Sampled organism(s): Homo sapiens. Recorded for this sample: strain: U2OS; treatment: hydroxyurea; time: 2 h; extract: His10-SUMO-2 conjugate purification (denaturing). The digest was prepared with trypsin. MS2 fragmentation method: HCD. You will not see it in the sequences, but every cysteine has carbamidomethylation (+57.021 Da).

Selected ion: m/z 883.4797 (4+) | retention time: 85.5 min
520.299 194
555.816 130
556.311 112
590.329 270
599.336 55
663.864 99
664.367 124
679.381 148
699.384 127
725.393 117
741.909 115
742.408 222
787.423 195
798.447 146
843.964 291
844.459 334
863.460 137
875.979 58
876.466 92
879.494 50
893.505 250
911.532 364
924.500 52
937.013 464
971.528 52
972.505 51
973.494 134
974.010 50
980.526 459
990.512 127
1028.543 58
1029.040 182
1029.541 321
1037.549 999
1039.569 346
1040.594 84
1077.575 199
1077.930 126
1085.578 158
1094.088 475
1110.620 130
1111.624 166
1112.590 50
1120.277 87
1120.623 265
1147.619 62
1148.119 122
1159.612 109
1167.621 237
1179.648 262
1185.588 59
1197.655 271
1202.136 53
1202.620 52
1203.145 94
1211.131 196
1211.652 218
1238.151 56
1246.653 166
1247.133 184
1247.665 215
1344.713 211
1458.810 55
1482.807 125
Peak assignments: 679.381 [y11²⁺], 787.423 [y13²⁺ +TD], 843.964 [y14²⁺ +L], 893.505 [y15²⁺ +V], 937.013 [y16²⁺ +S], 980.526 [y17²⁺ +S], 1037.549 [y18²⁺ +N], 1094.088 [y19²⁺ +L], 1167.621 [y20²⁺ +F], 1211.131 [y21²⁺ +S], 1246.653 [y22²⁺ +A], 1120.277 [y29³⁺], 699.384 [b6], 798.447 [b7 +V], 911.532 [b8 +L], 520.299 [b9²⁺ +Q], 1110.620 [b10 +A], 555.816 [b10²⁺], 1197.655 [b11 +S], 599.336 [b11²⁺], 1344.713 [b12 +F], 971.528 [y17-H2O²⁺], 1028.543 [y18-H2O²⁺], 1029.040 [y18-NH3²⁺], 1085.578 [y19-NH3²⁺], 1202.136 [y21-H2O²⁺], 1202.620 [y21-NH3²⁺], 1238.151 [y22-NH3²⁺], 1179.648 [b11-H2O], 590.329 [b11-H2O²⁺], 663.864 [b12-H2O²⁺], 664.367 [b12-NH3²⁺], 844.459 [y14²⁺ 13C], 1029.541 [y18-NH3²⁺ 13C], 1111.624 [b10 13C]
Possible sequences:
- TAEQLRVLQASFLNSSVLTDEELNRLRAQTK - 0.99
Mods: none; Molecular formula: C151H256N46O51; Calculated mass: 3529.8853 Da; Mass error: +1.3 ppm; Backbone bonds with an ion: 15 of 30; From protein: Zinc fingers and homeoboxes protein 1 (ZHX1, Q9UKY1); Neutral mass: 3529.890 Da; Order taken from the database: T1-A2, E3-R6, T19-D20, E21-K31